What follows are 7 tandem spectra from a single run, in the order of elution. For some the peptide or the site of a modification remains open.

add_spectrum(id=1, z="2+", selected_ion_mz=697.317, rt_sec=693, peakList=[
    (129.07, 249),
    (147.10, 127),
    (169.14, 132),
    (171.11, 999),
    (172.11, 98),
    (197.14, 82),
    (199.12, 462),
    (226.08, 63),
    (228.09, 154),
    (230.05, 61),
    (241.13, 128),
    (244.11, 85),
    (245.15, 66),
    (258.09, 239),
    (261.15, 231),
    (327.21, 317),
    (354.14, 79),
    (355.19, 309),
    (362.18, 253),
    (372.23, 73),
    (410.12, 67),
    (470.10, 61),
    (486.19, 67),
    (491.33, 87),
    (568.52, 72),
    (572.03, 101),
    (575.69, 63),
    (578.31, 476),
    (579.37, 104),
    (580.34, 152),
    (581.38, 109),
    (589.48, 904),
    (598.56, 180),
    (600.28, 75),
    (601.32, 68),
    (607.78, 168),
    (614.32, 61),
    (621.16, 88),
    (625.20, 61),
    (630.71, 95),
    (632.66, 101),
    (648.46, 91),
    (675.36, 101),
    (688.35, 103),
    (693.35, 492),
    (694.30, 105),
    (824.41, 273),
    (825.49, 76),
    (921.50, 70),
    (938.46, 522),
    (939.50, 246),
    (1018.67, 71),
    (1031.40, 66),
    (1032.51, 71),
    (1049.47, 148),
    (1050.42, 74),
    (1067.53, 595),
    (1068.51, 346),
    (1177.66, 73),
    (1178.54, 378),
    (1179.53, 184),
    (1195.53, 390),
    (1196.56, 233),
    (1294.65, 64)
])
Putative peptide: VVQQN[+0.9840]MDSETNK (50%); VVQQ[+0.9840]NMDSETNK (50%)
Peak labels for the first candidate: 171.11 (a2), 589.48 (y10-H2O++), 1067.53 (y9), 693.35 (y6), 578.31 (y5), 199.12 (b2), 1195.53 (y10), 1178.54 (y10-NH3), 1068.51 (y9 M+1), 327.21 (b3), 824.41 (y7), 362.18 (y3), 129.07 (y1-H2O), 1196.56 (y10 M+1), 261.15 (y2), 1179.53 (y10-NH3 M+1), 598.56 (y10++), 1049.47 (y9-H2O), 147.10 (y1), 694.30 (y6 M+1), 579.37 (y5 M+1), 688.35 (p-H2O++), 675.36 (y6-H2O), 491.33 (y4), 244.11 (y2-NH3), 825.49 (y7 M+1), 1177.66 (y10-H2O), 1032.51 (b9), 921.50 (y8-H2O), 1294.65 (y11), 470.10 (y8++)

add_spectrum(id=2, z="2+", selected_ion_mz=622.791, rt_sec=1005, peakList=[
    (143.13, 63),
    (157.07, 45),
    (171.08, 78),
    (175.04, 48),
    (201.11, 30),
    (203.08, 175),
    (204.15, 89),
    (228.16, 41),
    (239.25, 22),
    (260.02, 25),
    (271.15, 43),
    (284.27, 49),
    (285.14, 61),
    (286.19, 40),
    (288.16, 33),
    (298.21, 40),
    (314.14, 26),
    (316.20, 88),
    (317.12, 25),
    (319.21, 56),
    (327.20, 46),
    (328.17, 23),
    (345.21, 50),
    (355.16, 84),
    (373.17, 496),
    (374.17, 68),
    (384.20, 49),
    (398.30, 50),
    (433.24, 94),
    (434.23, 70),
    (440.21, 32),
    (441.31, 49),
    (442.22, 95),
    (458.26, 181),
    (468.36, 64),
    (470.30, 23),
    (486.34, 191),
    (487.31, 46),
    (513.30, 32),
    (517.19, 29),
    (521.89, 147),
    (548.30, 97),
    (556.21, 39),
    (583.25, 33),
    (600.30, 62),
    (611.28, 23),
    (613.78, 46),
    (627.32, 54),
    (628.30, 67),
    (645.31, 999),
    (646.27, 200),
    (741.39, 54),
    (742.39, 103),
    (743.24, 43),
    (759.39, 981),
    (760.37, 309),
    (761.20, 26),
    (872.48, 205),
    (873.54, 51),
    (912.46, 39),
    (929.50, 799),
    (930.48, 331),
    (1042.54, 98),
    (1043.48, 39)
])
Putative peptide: SDIGINPNN[+0.9840]DGK (55%); SDIGINPN[+0.9840]NDGK (40%)
Peak labels for the first candidate: 645.31 (y6), 759.39 (y7), 929.50 (y9), 373.17 (b4), 930.48 (y9 M+1), 760.37 (y7 M+1), 872.48 (y8), 646.27 (y6 M+1), 486.34 (b5), 458.26 (a5), 203.08 (b2), 521.89 (y10++), 742.39 (y7-NH3), 1042.54 (y10), 548.30 (y5), 204.15 (y2), 316.20 (b3), 355.16 (b4-H2O), 434.23 (y4), 374.17 (b4 M+1), 628.30 (y6-NH3), 468.36 (b5-H2O), 600.30 (b6), 319.21 (y3), 627.32 (y6-H2O), 741.39 (y7-H2O), 873.54 (y8 M+1), 345.21 (a4), 175.04 (a2), 613.78 (p-H2O++), 487.31 (b5 M+1), 743.24 (y7-NH3 M+1), 298.21 (b3-H2O), 912.46 (y9-NH3), 1043.48 (y10 M+1), 288.16 (a3), 583.25 (b6-NH3)

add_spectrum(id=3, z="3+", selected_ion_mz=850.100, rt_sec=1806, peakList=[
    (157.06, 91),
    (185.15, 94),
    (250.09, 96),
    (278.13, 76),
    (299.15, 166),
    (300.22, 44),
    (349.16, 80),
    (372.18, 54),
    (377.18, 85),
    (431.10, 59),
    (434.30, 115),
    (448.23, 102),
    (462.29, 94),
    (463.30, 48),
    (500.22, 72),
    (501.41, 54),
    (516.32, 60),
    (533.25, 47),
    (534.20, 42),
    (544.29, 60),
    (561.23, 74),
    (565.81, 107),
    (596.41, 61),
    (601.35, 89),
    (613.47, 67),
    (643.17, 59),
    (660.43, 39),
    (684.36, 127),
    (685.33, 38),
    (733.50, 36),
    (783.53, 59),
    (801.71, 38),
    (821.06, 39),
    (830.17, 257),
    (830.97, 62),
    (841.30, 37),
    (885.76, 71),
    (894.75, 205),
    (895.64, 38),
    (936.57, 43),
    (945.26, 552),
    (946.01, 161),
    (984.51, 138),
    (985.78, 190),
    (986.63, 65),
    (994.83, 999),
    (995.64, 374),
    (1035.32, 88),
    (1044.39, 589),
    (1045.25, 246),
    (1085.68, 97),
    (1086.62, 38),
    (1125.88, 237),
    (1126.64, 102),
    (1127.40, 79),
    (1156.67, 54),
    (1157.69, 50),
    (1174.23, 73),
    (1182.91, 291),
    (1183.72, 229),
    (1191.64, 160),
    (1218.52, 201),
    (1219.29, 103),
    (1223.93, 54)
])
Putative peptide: IANYVVTEGTTDKATGGSVALQAD[-18.0106]GK (85%)
Calculated monoisotopic mass: 2547.2817 Da
Peak labels: 994.83 (y21++), 1044.39 (y22++), 945.26 (y20++), 1182.91 (y24++), 830.17 (y18++), 1125.88 (y23++), 894.75 (y19++), 1218.52 (y25++), 299.15 (b3), 984.51 (y11), 684.36 (y7), 434.30 (a4), 1085.68 (y12), 462.29 (b4), 185.15 (b2), 157.06 (a2), 561.23 (b5), 500.22 (y5), 613.47 (y6), 544.29 (b5-NH3), 783.53 (y8), 1156.67 (y13), 372.18 (y4), 1157.69 (y13 M+1), 660.43 (b6), 821.06 (y18-H2O++), 685.33 (y7 M+1), 1086.62 (y12 M+1)

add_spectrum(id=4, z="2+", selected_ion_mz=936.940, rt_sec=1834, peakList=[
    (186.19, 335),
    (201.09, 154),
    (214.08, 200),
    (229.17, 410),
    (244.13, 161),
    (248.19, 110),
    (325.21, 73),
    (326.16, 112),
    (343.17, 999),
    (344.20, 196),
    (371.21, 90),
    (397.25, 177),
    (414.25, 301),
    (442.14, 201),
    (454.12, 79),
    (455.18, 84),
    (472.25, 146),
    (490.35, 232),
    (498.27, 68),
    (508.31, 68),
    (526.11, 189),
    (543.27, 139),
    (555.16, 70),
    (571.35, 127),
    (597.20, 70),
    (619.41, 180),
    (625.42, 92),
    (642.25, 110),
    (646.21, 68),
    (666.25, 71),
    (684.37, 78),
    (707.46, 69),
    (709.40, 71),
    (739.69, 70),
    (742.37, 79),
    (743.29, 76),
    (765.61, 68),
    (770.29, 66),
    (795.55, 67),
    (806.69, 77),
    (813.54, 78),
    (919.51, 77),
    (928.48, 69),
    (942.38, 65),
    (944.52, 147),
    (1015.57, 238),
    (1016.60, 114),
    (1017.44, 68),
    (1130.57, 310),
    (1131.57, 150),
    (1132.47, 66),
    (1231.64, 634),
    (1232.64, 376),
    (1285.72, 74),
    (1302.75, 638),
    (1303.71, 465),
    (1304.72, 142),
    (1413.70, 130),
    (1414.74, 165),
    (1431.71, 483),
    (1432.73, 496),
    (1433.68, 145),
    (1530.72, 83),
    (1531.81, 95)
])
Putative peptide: VENVEATDAD[-18.0106]VEEEITK (50%); VENVEATDADVE[-18.0106]EEITK (30%)
Peak labels for the first candidate: 343.17 (b3), 1302.75 (y12), 1231.64 (y11), 1432.73 (y13 M+1), 1431.71 (y13), 1303.71 (y12 M+1), 229.17 (b2), 1232.64 (y11 M+1), 1130.57 (y10), 414.25 (a4), 1015.57 (y9), 490.35 (y4), 442.14 (b4), 619.41 (y5), 1414.74 (y13-NH3), 201.09 (a2), 1131.57 (y10 M+1), 944.52 (y8), 472.25 (y4-H2O), 543.27 (a5), 1413.70 (y13-H2O), 571.35 (b5), 1016.60 (y9 M+1), 326.16 (b3-NH3), 248.19 (y2), 642.25 (b6), 1531.81 (y14 M+1), 625.42 (b6-NH3), 1530.72 (y14), 1285.72 (y12-NH3), 325.21 (b3-H2O), 707.46 (y13-H2O++), 508.31 (y9++)

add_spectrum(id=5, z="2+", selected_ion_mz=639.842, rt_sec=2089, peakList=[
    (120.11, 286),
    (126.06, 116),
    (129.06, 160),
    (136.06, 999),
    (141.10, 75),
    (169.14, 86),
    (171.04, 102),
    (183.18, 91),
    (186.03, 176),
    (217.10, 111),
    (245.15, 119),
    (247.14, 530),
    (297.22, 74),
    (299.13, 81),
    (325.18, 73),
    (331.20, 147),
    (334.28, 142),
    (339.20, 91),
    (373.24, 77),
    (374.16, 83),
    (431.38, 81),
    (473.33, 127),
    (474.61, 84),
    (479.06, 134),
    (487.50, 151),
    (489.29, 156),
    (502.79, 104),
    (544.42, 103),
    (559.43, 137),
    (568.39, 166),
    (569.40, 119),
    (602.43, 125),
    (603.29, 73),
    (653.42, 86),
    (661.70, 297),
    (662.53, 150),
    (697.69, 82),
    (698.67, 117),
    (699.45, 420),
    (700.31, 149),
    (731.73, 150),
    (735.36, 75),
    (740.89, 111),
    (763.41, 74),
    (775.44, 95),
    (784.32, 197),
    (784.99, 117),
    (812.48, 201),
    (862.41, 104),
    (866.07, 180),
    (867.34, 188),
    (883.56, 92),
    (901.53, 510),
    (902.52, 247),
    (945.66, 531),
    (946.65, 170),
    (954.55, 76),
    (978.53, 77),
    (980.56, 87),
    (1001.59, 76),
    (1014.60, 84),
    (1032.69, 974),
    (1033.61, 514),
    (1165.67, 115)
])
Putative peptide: IGYPIKGTAMID (99%)
Calculated monoisotopic mass: 1277.6690 Da
Peptide ends: one end was not made by the enzyme
Peak labels: 136.06 (imm. Y), 1032.69 (b10), 945.66 (y9), 247.14 (y2), 1033.61 (b10 M+1), 901.53 (b9), 902.52 (b9 M+1), 812.48 (b8-H2O), 946.65 (y9 M+1), 334.28 (b3), 473.33 (y9++), 1165.67 (y11), 544.42 (b5), 171.04 (b2), 883.56 (b9-H2O), 1014.60 (b10-H2O), 431.38 (b4), 735.36 (y7)

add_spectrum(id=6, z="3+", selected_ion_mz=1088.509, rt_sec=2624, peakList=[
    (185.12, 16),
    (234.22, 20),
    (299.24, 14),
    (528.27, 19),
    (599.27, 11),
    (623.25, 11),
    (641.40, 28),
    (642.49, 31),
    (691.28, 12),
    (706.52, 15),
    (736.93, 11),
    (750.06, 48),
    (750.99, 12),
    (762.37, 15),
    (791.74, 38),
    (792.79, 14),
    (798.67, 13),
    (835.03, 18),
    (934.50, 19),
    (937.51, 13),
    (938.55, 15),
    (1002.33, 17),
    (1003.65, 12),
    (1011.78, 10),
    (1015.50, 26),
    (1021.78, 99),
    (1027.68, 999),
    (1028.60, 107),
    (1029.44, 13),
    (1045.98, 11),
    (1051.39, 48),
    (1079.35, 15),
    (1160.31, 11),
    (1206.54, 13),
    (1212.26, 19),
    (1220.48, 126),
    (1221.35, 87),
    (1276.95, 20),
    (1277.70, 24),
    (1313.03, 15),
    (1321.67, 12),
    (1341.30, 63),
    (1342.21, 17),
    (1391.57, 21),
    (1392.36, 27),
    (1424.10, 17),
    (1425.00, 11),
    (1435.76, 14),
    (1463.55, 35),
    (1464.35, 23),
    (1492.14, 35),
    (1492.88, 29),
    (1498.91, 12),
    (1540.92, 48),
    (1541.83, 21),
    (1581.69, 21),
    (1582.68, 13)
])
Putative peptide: LAPGGSTGAIPFRIEGASPYDQSNDYSYN[+0.9840]SK (80%)
Peak labels: 1220.48 (y21++), 791.74 (y13++), 1492.14 (y28++), 1463.55 (y27++), 641.40 (b8), 1581.69 (y13), 1391.57 (y25++), 1582.68 (y13 M+1)

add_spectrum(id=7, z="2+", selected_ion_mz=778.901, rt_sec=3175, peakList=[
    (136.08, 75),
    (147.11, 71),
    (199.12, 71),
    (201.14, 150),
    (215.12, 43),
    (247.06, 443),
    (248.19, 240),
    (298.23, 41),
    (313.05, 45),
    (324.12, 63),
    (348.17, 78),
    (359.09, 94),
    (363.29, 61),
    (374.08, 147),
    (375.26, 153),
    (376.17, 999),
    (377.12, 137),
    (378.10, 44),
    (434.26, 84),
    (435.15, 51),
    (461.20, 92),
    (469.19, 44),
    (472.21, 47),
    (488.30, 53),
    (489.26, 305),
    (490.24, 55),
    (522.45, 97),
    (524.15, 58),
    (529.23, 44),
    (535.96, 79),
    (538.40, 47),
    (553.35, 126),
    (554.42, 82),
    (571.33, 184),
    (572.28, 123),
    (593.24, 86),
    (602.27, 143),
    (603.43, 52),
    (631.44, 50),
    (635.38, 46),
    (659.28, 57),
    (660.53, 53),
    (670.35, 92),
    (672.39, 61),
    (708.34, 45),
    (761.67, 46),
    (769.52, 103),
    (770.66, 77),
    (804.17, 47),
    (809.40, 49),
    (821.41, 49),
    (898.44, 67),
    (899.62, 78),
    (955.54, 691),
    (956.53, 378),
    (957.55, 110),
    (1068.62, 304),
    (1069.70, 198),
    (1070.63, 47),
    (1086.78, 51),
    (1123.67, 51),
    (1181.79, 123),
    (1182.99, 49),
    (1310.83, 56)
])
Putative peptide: [+27.9949]-FAELLGEVVHADTK (85%)
Calculated monoisotopic mass: 1555.7882 Da
Peak labels: 376.17 (b3), 955.54 (y9), 247.06 (b2), 956.53 (y9 M+1), 489.26 (b4), 1068.62 (y10), 248.19 (y2), 1069.70 (y10 M+1), 571.33 (y5), 602.27 (b5), 377.12 (b3 M+1), 553.35 (y5-H2O or b10-H2O++), 1181.79 (y11), 769.52 (y7), 461.20 (a4), 670.35 (y6), 434.26 (y4), 348.17 (a3), 147.11 (y1), 898.44 (y8), 363.29 (y3), 659.28 (b6), 1310.83 (y12), 490.24 (b4 M+1), 603.43 (b5 M+1), 1123.67 (b10), 631.44 (a6), 1182.99 (y11 M+1), 472.21 (b4-NH3)

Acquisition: Experimental condition: organism: Ruminiclostridium cellulolyticum + Desulfovibrio vulgaris + Methanospirillum hungatei + Methanosaeta concilii; strain: H10 + Hildenborough + JF-1 + GP6; material: cells (quad-culture cell pellet); medium: modified VM medium with 10 g/L cellulose. Proteolysis: trypsin. Acquired on LTQ Orbitrap Elite with HCD. Fragment tolerance: 0.5 m/z.